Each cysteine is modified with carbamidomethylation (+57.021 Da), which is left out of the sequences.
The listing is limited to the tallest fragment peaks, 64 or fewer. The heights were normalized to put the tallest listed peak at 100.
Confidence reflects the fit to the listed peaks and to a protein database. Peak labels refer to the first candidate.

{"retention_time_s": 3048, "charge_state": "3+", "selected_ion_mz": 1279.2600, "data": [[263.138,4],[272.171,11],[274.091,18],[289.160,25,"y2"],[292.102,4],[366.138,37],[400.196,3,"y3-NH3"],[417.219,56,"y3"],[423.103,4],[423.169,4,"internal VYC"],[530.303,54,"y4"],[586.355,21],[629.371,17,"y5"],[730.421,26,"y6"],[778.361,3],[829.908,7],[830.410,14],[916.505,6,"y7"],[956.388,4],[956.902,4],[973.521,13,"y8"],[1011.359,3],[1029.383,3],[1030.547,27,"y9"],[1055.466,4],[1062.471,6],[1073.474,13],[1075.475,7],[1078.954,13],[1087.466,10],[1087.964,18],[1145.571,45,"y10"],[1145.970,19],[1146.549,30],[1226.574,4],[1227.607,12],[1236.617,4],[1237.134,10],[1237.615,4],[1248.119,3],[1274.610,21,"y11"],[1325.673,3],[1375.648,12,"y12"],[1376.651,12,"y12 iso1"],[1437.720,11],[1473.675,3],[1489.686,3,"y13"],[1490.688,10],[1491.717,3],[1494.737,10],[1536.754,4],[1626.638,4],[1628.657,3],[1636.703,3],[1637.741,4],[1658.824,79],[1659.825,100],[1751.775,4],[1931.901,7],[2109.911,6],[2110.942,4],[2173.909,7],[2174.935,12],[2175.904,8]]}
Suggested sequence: MYLIQPDSSVKPYRVYCDMNTEN[+0.9840]GGWTVIQNR
Est. probability: 0.90
Other candidates: none found
PTMs: deamidation on N23
Calculated mass: 3834.7804 Da
Precursor error: -5.8 ppm
Explained intensity: 36%
Bond coverage: 12 of 31
Taxon: Homo sapiens
Precursor neutral mass: 3834.758 Da
Order not shown by the fragments: M1-M19, N31-R32

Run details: Taxon: Homo sapiens. Experimental condition: material: serum antibodies; extract: desmoglein affinity-purified (bound) fraction; method: LC-MS/MS, Q Exactive Plus. How were the ions fragmented? By HCD.